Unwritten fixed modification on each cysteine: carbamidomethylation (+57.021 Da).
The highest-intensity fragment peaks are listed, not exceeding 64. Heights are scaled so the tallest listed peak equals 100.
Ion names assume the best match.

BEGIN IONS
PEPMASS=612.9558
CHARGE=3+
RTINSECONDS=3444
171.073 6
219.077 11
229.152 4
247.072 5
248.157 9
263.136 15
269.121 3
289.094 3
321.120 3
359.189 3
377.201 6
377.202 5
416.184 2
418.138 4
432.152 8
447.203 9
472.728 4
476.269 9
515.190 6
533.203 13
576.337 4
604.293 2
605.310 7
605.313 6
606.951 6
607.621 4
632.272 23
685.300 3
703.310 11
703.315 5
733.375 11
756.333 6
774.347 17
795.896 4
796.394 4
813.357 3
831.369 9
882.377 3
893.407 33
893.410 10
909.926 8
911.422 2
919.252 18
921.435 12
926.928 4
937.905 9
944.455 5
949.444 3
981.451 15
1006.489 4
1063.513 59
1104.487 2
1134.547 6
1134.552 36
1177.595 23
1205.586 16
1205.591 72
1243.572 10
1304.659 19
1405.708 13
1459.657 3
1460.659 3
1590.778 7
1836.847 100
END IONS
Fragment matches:
1836.847: prec
1063.513: y9
893.407: y7
632.272: b6
1304.659: y12
774.347: b8
1205.586: y11
1405.708: y13
533.203: b5
733.375: y6
219.077: a2
703.310: b7
831.369: b9
248.157: y2
447.203: y7++
476.269: y4
432.152: b4
1590.778: y15
605.313: y5
606.951: prec-H2O+++
756.333: b8-H2O
1134.547: y10
515.190: b5-H2O
377.202: y3
944.455: b10
247.072: b2
418.138: int CQE
1006.489: y8
796.394: y15++ M+1
795.896: y15++
359.189: y3-H2O
813.357: b9-H2O
1460.659: b14
685.300: b7-H2O
1104.487: b11
Match: DMGQTVAAGLCQEVETK
Certainty: secure
Not ruled out: none
PTMs: only the fixed ones
Cleavages seen: 13 of 16
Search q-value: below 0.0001
Species: Cuniculiplasma divulgatum
Observed mass: 1835.846 Da

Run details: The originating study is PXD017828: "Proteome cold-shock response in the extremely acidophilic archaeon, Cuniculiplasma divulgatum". Organism of origin: Cuniculiplasma divulgatum. Sample conditions: strain: S5 (JCM 30642T); material: cells; medium: modified DSMZ medium 88. Digestion of the proteins employed trypsin.